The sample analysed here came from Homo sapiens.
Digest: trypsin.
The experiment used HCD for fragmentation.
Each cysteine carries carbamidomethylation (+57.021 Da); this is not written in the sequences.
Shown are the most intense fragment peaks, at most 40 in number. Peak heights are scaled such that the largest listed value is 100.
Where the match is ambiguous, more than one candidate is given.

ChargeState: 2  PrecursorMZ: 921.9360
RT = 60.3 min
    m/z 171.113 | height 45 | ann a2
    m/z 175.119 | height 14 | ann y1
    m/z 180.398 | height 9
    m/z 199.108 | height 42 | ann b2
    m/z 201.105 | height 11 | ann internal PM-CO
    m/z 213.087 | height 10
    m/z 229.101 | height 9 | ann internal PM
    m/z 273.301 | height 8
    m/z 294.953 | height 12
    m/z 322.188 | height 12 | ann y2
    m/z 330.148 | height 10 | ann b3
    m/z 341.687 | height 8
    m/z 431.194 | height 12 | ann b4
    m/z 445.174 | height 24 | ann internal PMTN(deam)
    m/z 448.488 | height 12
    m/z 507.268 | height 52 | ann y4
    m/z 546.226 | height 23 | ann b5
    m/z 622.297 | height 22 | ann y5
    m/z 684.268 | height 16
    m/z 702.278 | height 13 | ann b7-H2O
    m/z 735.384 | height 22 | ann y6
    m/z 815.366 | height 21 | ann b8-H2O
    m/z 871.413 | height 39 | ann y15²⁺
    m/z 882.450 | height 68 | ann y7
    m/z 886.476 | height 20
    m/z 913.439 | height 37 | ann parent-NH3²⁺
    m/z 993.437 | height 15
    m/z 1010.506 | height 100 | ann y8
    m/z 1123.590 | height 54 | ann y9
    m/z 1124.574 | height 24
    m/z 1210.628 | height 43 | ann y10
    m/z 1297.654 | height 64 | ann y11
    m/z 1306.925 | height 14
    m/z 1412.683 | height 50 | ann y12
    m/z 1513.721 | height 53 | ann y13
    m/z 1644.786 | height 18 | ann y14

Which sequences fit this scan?
TPMTN(deam)SSIQFLDNAFR
Conf.: 99%

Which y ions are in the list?
y1, y2, y4, y5, y6, y7, y8, y9, y10, y11, y12, y13, y14 and y15.

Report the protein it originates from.
N-acetylglucosamine-6-sulfatase (GNS, P15586), residues 275 to 290.

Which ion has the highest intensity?
For m/z 1010.506, the assignment is y8: the last 8 residues (QFLDNAFR), charge 1+.